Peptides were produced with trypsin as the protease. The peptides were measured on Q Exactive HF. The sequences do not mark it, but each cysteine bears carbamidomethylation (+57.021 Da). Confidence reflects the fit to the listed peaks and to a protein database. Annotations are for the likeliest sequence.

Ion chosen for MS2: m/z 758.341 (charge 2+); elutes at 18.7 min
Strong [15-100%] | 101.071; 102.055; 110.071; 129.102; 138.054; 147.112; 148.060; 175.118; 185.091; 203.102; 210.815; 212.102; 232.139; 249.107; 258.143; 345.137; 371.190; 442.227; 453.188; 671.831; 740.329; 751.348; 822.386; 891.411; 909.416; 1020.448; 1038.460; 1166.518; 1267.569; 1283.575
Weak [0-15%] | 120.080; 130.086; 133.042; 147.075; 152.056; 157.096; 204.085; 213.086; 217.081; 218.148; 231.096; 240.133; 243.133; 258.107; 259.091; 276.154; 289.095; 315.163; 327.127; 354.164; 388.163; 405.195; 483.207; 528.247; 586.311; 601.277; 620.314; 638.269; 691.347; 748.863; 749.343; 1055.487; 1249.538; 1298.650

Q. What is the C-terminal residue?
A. That is glutamate (E).

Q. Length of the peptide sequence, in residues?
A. Its length is 14 residues.

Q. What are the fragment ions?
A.
- 148.060: y1
- 249.107: y2
- 453.188: b4
- 638.269: b6
- 751.348: b7
- 822.386: b8
- 909.416: b9
- 1038.460: b10
- 1166.518: b11
- 1267.569: b12
- 231.096: y2-H2O
- 891.411: b9-H2O
- 1020.448: b10-H2O
- 1249.538: b12-H2O
- 327.127: int(SEQ-H2O)
- 345.137: int(SEQ)
- 620.314: int(PSHGQL)
- 101.071: imm Q
- 102.055: imm E
- 110.071: imm H

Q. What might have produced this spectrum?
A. MPSHGQLASEQTTE (0.99)

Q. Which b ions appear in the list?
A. b4, b6, b7, b8, b9, b10, b11 and b12.

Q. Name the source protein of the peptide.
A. Nuclear transcription factor Y subunit (LOC116308998, A0A6P8JGJ8, Actinia tenebrosa), residues 193 to 206.

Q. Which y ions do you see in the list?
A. y1 and y2.

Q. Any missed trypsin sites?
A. There are none.